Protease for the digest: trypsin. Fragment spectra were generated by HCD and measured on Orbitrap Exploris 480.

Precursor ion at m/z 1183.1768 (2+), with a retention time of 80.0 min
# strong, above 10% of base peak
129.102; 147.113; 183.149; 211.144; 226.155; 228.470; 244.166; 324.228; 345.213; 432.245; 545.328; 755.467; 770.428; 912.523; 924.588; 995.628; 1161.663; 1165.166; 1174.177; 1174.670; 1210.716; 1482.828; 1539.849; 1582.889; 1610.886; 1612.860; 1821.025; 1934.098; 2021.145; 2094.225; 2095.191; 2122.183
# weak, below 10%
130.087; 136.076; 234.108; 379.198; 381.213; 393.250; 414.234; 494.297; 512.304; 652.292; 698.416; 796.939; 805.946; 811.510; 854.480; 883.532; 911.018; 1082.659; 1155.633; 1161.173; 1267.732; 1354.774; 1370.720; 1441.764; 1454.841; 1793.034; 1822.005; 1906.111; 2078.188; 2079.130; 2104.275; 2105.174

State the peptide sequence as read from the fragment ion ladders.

The 2+ precursor ion, m/z 1183.1768, has neutral mass 2364.339 Da.

y ions in order from the C-terminus, measured from water plus a proton (19.018):
y1 147.113: +128.095 = K
y2 244.166: +97.053 = P
y3 345.213: +101.047 = T
y4 432.245: +87.032 = S
y5 545.328: +113.083 = L/I
y7 755.467: +210.139 = possibly L/I + P
y? 883.532: +128.065 = possibly Q, or A + G
y? 1155.633: +272.101 = a gap of unknown composition
y? 1370.720: +215.087 = possibly N + T, or Q + S
y? 1441.764: +71.044 = A
The whole peptide (MH+) lies 923.58 above the last y ion, matching a gap of unknown composition

b ladder, read from the N-terminal end, beginning with a proton (1.007):
b? 698.416: +697.409 = a gap of unknown composition
b? 811.510: +113.094 = L/I
b? 924.588: +113.078 = L/I
b? 995.628: +71.040 = A
b? 1082.659: +87.031 = S
b? 1210.716: +128.057 = Q
b? 1267.732: +57.016 = G
b? 1354.774: +87.042 = S
b? 1482.828: +128.054 = Q
b? 1539.849: +57.021 = G
b? 1610.886: +71.037 = A
b? 1821.025: +210.139 = possibly L/I + P
b? 1934.098: +113.073 = L/I
b? 2021.145: +87.047 = S
b? 2122.183: +101.038 = T
From the last b ion to the whole peptide (MH+, less water): 225.15 = possibly K + P

These singly charged ions give only part of the sequence: [697.409]LLASQGSQGA[210.139]LSTPK. L stands for leucine or isoleucine, which have the same mass.

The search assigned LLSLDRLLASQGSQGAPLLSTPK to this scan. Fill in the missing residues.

LLSLDR weighs 697.412, for the gap of 697.409.
PL weighs 210.137, for the gap of 210.139.
Calculated mass 2364.338 Da; observed 2364.339 Da.

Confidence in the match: 99%
Matched peaks:
129.102 y1-18
130.087 y1-17
147.113 y1
183.149 internal PL-28
211.144 internal PL
226.155 y2-18
244.166 y2
324.228 internal PLL
345.213 y3
414.234 y4-18
432.245 y4
545.328 y5
698.416 b6
755.467 y7
770.428 b15^2+
796.939 b16-18^2+
805.946 b16^2+
811.510 b7
854.480 b17^2+
883.532 y9
911.018 b18^2+
912.523 y18^2+
924.588 b8
995.628 b9
1082.659 b10
1155.633 y12
1174.177 precursor-18^2+
1174.670 precursor-17^2+
1210.716 b11
1267.732 b12
1354.774 b13
1370.720 y14
1441.764 y15
1454.841 a14
1482.828 b14
1539.849 b15
1582.889 a16
1610.886 b16
1793.034 a18
1821.025 b18
1906.111 a19
1934.098 b19
2021.145 b20
2105.174 b21-17
2122.183 b21